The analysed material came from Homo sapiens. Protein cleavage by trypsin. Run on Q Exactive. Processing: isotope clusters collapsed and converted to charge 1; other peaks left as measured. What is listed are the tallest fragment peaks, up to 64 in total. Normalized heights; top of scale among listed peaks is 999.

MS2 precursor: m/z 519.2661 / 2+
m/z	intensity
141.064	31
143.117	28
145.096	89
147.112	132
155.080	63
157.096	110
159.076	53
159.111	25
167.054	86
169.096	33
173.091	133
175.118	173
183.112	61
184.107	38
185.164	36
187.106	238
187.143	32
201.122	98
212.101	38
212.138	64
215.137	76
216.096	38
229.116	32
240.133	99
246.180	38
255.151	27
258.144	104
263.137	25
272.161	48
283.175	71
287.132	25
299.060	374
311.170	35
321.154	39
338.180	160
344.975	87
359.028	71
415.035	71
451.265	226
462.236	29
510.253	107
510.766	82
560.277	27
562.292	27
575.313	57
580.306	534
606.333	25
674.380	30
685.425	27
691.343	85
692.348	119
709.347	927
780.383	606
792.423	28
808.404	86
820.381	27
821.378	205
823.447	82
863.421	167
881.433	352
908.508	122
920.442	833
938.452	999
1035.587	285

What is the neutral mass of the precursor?
Multiplying (m/z − 1.00728) by 2 gives a neutral mass of 1036.518 Da.

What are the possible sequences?
VGTAEELYR [0.99]

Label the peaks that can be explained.
int. GT-H2O 141.064, int. TA-CO 145.096, int. TA-H2O 155.080, b2 157.096, int. GT 159.076, int. TA 173.091, y1 175.118, b3-H2O 240.133, b3 258.144, b4-H2O 311.170, y2-NH3 321.154, y2 338.180, y3 451.265, precursor-H2O²⁺ 510.253, y4-H2O 562.292, y4 580.306, y5-H2O 691.343, y5 709.347, y6 780.383, b8 863.421, y7 881.433, y8-H2O 920.442, y8 938.452

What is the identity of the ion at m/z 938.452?
The annotation at m/z 938.452 is y8, which stands for the last 8 residues (GTAEELYR), charge 1+.

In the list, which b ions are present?
b2, b3 and b8.

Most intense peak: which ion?
m/z 938.452 is labelled y8, which refers to the last 8 residues (GTAEELYR), charge 1+.